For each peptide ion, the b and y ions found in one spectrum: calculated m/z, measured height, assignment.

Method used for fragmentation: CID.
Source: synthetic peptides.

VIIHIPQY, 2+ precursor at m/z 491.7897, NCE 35
1. (182.081 60%) (y1)
2. (213.160 22%) (b2)
3. (310.140 4%) (y2)
4. (326.244 2%) (b3)
5. (337.223 2%) (b6 2+)
6. (401.253 73%) (b7 2+)
7. (407.193 43%) (y3)
8. (442.255 2%) (y7 2+)
9. (463.303 10%) (b4)
10. (520.277 6%) (y4)
11. (576.387 49%) (b5)
12. (657.336 6%) (y5)
13. (673.440 7%) (b6)
14. (770.420 43%) (y6)
15. (801.498 100%) (b7)
16. (883.504 2%) (y7)

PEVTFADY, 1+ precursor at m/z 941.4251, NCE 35
1. (326.171 10%) (b3)
2. (368.145 2%) (y3)
3. (427.219 8%) (b4)
4. (515.214 3%) (y4)
5. (574.287 18%) (b5)
6. (616.261 9%) (y5)
7. (645.324 30%) (b6)
8. (715.330 8%) (y6)
9. (760.351 100%) (b7)
10. (844.372 1%) (y7)

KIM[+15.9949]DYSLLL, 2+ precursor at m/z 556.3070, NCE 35
1. (245.186 10%) (y2)
2. (358.270 1%) (y3)
3. (389.222 2%) (b3)
4. (434.218 7%) (b7 2+)
5. (445.302 4%) (y4)
6. (490.760 100%) (b8 2+)
7. (667.312 5%) (b5)
8. (723.392 2%) (y6)
9. (754.344 2%) (b6)
10. (867.428 42%) (b7)
11. (980.512 21%) (b8)

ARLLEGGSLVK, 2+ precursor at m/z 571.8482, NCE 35
1. (228.146 6%) (b2)
2. (246.181 14%) (y2)
3. (341.230 2%) (b3)
4. (345.195 5%) (y7 2+)
5. (359.265 4%) (y3)
6. (392.719 3%) (b8 2+)
7. (401.737 2%) (y8 2+)
8. (446.297 2%) (y4)
9. (449.261 5%) (b9 2+)
10. (454.314 10%) (b4)
11. (458.279 10%) (y9 2+)
12. (498.795 5%) (b10 2+)
13. (503.319 4%) (y5)
14. (536.330 5%) (y10 2+)
15. (560.340 29%) (y6)
16. (583.356 22%) (b5)
17. (640.378 4%) (b6)
18. (689.383 10%) (y7)
19. (697.399 5%) (b7)
20. (784.431 31%) (b8)
21. (802.467 7%) (y8)
22. (897.515 85%) (b9)
23. (915.551 15%) (y9)
24. (996.584 100%) (b10)

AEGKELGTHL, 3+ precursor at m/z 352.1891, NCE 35
1. (201.087 13%) (b2)
2. (314.669 3%) (b6 2+)
3. (427.740 100%) (y8 2+)
4. (462.233 2%) (b9 2+)
5. (492.261 15%) (y9 2+)

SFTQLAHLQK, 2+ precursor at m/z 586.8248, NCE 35
1. (235.108 17%) (b2)
2. (275.171 9%) (y2)
3. (336.155 10%) (b3)
4. (388.255 28%) (y3)
5. (419.251 3%) (y7 2+)
6. (449.743 2%) (b8 2+)
7. (464.214 4%) (b4)
8. (469.775 100%) (y8 2+)
9. (513.772 4%) (b9 2+)
10. (525.314 59%) (y4)
11. (543.309 10%) (y9 2+)
12. (577.298 88%) (b5)
13. (596.352 56%) (y5)
14. (648.335 10%) (b6)
15. (709.436 53%) (y6)
16. (785.394 30%) (b7)
17. (837.494 29%) (y7)
18. (898.478 33%) (b8)
19. (938.542 45%) (y8)
20. (1026.537 42%) (b9)

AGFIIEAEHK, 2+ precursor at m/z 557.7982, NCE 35
1. (276.134 29%) (b3)
2. (284.172 7%) (y2)
3. (389.218 23%) (b4)
4. (413.214 4%) (y3)
5. (420.235 13%) (y7 2+)
6. (484.251 21%) (y4)
7. (493.769 33%) (y8 2+)
8. (502.302 8%) (b5)
9. (522.280 18%) (y9 2+)
10. (613.294 49%) (y5)
11. (631.345 5%) (b6)
12. (702.382 3%) (b7)
13. (726.378 100%) (y6)
14. (831.425 4%) (b8)
15. (839.462 27%) (y7)
16. (968.484 9%) (b9)
17. (986.531 4%) (y8)

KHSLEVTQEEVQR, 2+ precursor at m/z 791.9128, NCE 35
1. (266.161 4%) (b2)
2. (402.246 4%) (y3)
3. (466.277 2%) (b4)
4. (531.289 5%) (y4)
5. (595.320 3%) (b5)
6. (660.331 4%) (y5)
7. (694.388 5%) (b6)
8. (727.865 100%) (y12 2+)
9. (889.437 18%) (y7)
10. (923.495 2%) (b8)
11. (988.506 15%) (y8)
12. (1052.537 3%) (b9)
13. (1117.548 13%) (y9)
14. (1181.580 3%) (b10)
15. (1230.632 14%) (y10)
16. (1280.648 2%) (b11)
17. (1317.664 31%) (y11)
18. (1408.707 3%) (b12)
19. (1454.723 1%) (y12)

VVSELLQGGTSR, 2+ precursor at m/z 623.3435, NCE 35
1. (199.144 7%) (b2)
2. (262.151 7%) (y2)
3. (286.176 3%) (b3)
4. (363.199 13%) (y3)
5. (415.219 6%) (b4)
6. (416.238 2%) (y8 2+)
7. (420.220 20%) (y4)
8. (477.242 100%) (y5)
9. (524.275 51%) (y10 2+)
10. (528.303 27%) (b5)
11. (573.809 4%) (y11 2+)
12. (605.300 80%) (y6)
13. (641.387 34%) (b6)
14. (718.384 62%) (y7)
15. (769.445 47%) (b7)
16. (826.467 14%) (b8)
17. (831.468 22%) (y8)
18. (883.488 10%) (b9)
19. (960.511 8%) (y9)
20. (984.536 8%) (b10)
21. (1047.543 53%) (y10)
22. (1071.568 2%) (b11)